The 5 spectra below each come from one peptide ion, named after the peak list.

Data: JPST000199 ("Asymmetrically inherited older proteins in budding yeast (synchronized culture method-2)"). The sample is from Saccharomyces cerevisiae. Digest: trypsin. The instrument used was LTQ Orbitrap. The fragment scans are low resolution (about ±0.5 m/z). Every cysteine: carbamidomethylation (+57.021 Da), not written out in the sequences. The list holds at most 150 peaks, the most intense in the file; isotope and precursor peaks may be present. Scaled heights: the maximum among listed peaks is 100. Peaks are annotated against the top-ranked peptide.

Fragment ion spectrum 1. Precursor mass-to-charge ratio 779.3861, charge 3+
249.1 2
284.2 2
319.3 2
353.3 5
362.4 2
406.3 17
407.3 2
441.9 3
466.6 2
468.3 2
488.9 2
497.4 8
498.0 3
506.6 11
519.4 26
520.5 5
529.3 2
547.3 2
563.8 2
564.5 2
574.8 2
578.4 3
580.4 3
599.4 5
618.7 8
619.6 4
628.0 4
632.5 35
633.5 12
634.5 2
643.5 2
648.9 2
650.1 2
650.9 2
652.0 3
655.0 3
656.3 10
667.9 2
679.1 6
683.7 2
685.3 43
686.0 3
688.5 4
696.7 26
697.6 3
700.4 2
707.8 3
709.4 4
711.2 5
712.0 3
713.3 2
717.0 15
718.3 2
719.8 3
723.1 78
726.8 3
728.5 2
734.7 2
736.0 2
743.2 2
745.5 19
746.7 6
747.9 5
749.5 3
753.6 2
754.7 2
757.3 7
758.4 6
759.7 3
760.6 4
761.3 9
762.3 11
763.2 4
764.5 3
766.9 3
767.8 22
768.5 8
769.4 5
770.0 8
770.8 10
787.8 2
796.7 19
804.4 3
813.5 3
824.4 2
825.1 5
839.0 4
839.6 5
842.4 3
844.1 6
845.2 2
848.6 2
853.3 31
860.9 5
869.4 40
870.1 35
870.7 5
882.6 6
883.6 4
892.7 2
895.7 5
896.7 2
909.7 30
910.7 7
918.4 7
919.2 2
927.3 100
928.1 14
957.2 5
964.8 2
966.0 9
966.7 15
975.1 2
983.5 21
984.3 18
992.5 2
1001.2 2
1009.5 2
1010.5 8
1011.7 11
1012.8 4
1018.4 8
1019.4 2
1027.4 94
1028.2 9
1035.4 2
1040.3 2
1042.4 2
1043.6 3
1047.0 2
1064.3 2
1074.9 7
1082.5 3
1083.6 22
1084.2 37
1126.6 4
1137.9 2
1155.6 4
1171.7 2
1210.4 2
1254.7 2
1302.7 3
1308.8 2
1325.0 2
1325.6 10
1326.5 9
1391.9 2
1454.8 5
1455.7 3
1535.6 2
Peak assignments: y3 +SGR at 319.3, y4 +S at 406.3, y5 +L at 519.4, y6 +L at 632.5, y7 +L at 745.5, y8 +H at 882.6, y9 +E at 1011.7, y9 2+ at 506.6, y10 +D at 1126.6, y11 +Q at 1254.7, y11 2+ at 628.0, y12 2+ +H at 696.7, y14 2+ +WC at 869.4, y15 2+ +D at 927.3, y16 2+ +L at 983.5, y16 3+ at 656.3, y17 2+ +S at 1027.4, y17 3+ at 685.3, y18 2+ +L at 1083.6, y18 3+ at 723.1, b3 +GIL at 284.2, b6 +SLD at 599.4, b9 +WCH at 1082.5, b11 +QD at 1325.6, b12 +E at 1454.8, b13 2+ +H at 796.7, b14 2+ +L at 853.3, b15 2+ +L at 909.7, b16 2+ +L at 966.0, b4-H2O at 353.3, y15 3+ or y11-H2O 2+ at 618.7, y4 isotope at 407.3, y5 isotope at 520.5, y6 isotope at 633.5, y7 isotope at 746.7, y8 isotope at 883.6, y9 isotope at 1012.8, b11 isotope at 1326.5, b12 isotope at 1455.7
Interpretation: GILSLDWCHQDEHLLLSSGR
Confidence: confident
Alternative assignments: none
Explained intensity: 59%
Cleavages seen: 15 of 19
Protein match: Protein transport protein SEC31 (SEC31, P38968)
Precursor neutral mass: 2335.136 Da

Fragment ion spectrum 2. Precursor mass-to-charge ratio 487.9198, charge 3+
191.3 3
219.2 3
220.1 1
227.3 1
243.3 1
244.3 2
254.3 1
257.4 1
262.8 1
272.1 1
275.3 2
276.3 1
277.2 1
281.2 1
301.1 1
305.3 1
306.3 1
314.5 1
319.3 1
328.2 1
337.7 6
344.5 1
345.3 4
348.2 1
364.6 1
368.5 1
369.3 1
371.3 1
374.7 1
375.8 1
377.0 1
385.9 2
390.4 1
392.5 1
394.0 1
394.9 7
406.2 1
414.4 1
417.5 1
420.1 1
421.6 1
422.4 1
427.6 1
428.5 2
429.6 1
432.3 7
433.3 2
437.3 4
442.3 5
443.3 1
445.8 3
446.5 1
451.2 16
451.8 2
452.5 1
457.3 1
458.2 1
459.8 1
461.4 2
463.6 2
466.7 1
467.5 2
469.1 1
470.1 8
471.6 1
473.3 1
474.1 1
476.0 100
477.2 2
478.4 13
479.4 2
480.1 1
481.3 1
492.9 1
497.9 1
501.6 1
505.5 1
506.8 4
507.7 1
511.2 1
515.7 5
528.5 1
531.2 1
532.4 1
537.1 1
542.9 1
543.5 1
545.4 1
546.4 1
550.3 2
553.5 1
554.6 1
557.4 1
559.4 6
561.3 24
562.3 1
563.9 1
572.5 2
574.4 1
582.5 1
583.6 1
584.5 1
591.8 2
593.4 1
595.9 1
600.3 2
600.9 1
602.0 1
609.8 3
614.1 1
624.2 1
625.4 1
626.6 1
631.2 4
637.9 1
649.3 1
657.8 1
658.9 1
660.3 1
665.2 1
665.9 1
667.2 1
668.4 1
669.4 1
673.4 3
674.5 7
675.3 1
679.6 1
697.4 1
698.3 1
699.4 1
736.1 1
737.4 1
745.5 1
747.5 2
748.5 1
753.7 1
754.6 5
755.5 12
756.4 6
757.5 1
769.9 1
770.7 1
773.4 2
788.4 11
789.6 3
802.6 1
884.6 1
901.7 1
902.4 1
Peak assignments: y2 +PK at 244.3, y3 +T at 345.3, y4 +S at 432.3, y5 +E at 561.3, y6 +I at 674.5, y8 2+ +TD at 445.8, b6 at 572.5, b7 +T at 673.4, b8 +D at 788.4, b8 2+ at 394.9, b9 2+ +I at 451.2, b10 2+ +E at 515.7, b11 2+ +S at 559.4, b12 2+ +T at 609.8, b9-H2O 2+ at 442.3, b10-H2O 2+ at 506.8, y4 isotope at 433.3, y5 isotope at 562.3, y6 isotope at 675.3
Interpretation: KIEGGSTDIESTPK
Confidence: confident
Alternative assignments: none
Explained intensity: 30%
Cleavages seen: 7 of 13
Protein match: Histone chaperone ASF1 (ASF1, P32447)
Precursor neutral mass: 1460.738 Da

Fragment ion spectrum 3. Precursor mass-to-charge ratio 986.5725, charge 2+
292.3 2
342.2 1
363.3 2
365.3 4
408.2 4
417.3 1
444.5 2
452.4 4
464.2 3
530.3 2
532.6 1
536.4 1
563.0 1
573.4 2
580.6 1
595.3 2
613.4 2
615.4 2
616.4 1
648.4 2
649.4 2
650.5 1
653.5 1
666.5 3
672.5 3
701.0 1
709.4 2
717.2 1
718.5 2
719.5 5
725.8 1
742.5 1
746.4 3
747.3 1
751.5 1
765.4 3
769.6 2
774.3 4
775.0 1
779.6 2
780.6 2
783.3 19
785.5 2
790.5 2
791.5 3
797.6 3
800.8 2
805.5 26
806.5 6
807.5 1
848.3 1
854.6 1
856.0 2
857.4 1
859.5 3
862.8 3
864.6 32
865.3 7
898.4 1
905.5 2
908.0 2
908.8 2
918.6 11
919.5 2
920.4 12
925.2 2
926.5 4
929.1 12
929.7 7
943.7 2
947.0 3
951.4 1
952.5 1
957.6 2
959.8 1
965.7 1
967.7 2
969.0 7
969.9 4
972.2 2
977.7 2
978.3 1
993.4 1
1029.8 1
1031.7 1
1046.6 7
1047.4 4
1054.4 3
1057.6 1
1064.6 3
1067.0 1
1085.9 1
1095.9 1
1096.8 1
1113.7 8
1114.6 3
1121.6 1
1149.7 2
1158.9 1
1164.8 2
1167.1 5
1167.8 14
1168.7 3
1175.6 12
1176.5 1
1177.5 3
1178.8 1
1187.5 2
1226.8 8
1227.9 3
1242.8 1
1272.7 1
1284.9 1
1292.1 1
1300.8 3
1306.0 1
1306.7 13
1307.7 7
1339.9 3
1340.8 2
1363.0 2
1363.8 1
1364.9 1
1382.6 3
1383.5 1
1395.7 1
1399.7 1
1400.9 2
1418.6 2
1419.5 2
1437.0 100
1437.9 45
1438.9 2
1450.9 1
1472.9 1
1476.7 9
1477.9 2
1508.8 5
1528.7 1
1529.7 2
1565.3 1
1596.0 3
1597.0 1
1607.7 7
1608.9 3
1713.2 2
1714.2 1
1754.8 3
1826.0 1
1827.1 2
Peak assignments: y4 at 444.5, y5 +E at 573.4, y6 +V at 672.5, y10 at 1113.7, y11 +L at 1226.8, y12 +I at 1339.9, y13 +P at 1437.0, y14 2+ +K at 783.3, y15 2+ +Y at 864.6, y16 2+ +E at 929.1, b3 +DEY at 408.2, b6 +KPI at 746.4, b7 +L at 859.5, b11 at 1300.8, y16-H2O 2+ at 920.4, a9 at 1046.6, p-H2O 2+ at 977.7, b6 isotope at 747.3, y10 isotope at 1114.6, y11 isotope at 1227.9, y12 isotope at 1340.8, y13 isotope at 1437.9
Interpretation: DEYKPILQSLIVEALLK
Confidence: confident
Alternative assignments: none
Explained intensity: 45%
Cleavages seen: 10 of 16
Protein match: V-type proton ATPase subunit E (VMA4, P22203)
Precursor neutral mass: 1971.130 Da

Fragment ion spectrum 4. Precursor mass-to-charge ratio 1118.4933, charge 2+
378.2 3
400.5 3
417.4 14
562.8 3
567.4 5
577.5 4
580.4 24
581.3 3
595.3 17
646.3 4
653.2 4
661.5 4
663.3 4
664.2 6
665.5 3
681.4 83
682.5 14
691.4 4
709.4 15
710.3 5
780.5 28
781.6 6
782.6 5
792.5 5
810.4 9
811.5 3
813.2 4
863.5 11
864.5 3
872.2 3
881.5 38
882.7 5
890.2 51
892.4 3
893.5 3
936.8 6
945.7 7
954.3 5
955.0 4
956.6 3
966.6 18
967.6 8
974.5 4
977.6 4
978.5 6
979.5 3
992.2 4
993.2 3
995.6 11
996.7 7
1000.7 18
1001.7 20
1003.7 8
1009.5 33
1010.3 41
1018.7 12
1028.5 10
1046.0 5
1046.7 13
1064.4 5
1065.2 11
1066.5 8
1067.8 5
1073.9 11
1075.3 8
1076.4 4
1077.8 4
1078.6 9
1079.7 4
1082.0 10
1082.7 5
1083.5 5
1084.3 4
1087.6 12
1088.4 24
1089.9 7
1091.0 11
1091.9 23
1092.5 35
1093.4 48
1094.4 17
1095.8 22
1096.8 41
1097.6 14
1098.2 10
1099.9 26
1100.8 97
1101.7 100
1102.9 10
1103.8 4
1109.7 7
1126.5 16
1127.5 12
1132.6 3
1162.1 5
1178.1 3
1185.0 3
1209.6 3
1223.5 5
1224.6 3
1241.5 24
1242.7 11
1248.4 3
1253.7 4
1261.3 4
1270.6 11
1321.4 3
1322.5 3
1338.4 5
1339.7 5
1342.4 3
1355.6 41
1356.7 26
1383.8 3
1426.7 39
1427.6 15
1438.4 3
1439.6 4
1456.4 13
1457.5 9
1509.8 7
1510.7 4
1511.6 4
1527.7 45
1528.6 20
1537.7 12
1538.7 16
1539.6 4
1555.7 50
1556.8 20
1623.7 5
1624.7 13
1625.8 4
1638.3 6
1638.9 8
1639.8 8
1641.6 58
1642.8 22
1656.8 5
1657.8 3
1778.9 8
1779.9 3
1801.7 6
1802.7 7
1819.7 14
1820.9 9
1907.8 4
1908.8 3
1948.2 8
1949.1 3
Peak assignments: y3 +QNR at 417.4, y4 +Y at 580.4, y5 +T at 681.4, y6 +V at 780.5, y7 +W at 966.6, y8 +C at 1126.5, y9 +D at 1241.5, y10 +N at 1355.6, y11 +A at 1426.7, y12 +T at 1527.7, y13 +N at 1641.6, y14 +H at 1778.9, y14 2+ at 890.2, y16 2+ +QE at 1018.7, b5 at 595.3, b6 +N at 709.4, b7 +T at 810.4, b8 +A at 881.5, b9 +N at 995.6, b11 +DC at 1270.6, b13 +WV at 1555.7, b14 +T at 1656.8, b15 +Y at 1819.7, y5-H2O at 663.3, y9-H2O at 1223.5, y13-H2O at 1623.7, y13-NH3 at 1624.7, y16-H2O 2+ at 1009.5, b6-H2O at 691.4, b7-H2O at 792.5, b8-H2O at 863.5, b9-NH3 at 978.5, b10-H2O at 1092.5, b12-NH3 at 1439.6, b13-H2O at 1537.7, b13-NH3 at 1538.7, b15-H2O at 1801.7, a5 at 567.4, y4 isotope at 581.3, y5 isotope at 682.5, b6 isotope at 710.3, y6 isotope at 781.6, b7 isotope at 811.5, b8 isotope at 882.7, y7 isotope at 967.6, b9-NH3 isotope at 979.5, b9 isotope at 996.7, y8 isotope at 1127.5, y9 isotope at 1242.7, y10 isotope at 1356.7, y11 isotope at 1427.6, y12 isotope at 1528.6, b13-NH3 isotope at 1539.6, b13 isotope at 1556.8, y13-NH3 isotope at 1625.8, y13 isotope at 1642.8, b14 isotope at 1657.8, y14 isotope at 1779.9, b15 isotope at 1820.9
Interpretation: TVQEHNTANDCWVTYQNR
Confidence: confident
Alternative assignments: none
Explained intensity: 52%
Cleavages seen: 13 of 17
Protein match: Ceramide very long chain fatty acid hydroxylase SCS7 (SCS7, Q03529)
Precursor neutral mass: 2234.972 Da

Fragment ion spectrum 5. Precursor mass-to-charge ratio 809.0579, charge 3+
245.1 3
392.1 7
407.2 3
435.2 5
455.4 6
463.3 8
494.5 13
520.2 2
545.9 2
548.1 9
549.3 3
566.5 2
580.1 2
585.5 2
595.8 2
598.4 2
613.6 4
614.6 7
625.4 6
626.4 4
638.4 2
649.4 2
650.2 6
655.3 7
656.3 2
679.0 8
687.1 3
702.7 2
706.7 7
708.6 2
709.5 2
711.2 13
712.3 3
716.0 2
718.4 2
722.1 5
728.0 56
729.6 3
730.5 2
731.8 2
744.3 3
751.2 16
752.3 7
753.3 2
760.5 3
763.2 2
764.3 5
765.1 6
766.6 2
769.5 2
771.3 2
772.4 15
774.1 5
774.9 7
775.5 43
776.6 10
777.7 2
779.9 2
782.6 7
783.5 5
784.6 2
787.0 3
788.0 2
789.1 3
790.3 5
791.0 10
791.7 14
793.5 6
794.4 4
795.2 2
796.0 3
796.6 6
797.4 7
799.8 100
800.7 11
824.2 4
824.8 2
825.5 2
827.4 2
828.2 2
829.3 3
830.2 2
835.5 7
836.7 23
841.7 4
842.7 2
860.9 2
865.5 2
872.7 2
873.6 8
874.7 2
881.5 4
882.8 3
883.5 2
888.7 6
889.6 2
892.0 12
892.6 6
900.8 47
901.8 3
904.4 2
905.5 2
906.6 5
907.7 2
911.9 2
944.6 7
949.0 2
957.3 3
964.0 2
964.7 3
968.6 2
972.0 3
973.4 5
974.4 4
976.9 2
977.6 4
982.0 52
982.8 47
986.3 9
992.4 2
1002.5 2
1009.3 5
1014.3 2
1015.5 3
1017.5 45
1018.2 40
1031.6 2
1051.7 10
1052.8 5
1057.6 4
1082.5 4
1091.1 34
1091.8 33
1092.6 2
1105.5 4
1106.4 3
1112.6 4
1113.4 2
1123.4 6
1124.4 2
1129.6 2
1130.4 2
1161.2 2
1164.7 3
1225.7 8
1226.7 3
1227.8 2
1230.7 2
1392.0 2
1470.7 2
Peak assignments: y4 at 455.4, y7 +NSH at 793.5, y8 +L at 906.6, y14 2+ at 772.4, y15 2+ +E at 836.7, y16 2+ +Q at 900.8, y17 2+ +Y at 982.0, y18 2+ +A at 1017.5, y18 3+ at 679.0, y19 2+ +F at 1091.1, b2 +DE at 245.1, b3 +F at 392.1, b4 +A at 463.3, b7 +YQE at 883.5, b17 2+ at 986.3, b19 2+ +PN at 1091.8, y7-H2O at 775.5, y19 3+ or b19 3+ at 728.0, y7-H2O isotope at 776.6, y7 isotope at 794.4, y8 isotope at 907.7
Interpretation: DEFAYQEMIAHLALNSHPNPK
Confidence: confident
Alternative assignments: none
Explained intensity: 38%
Cleavages seen: 10 of 20
Protein match: Spermidine synthase SPE3 (SPE3, Q12074)
Precursor neutral mass: 2424.152 Da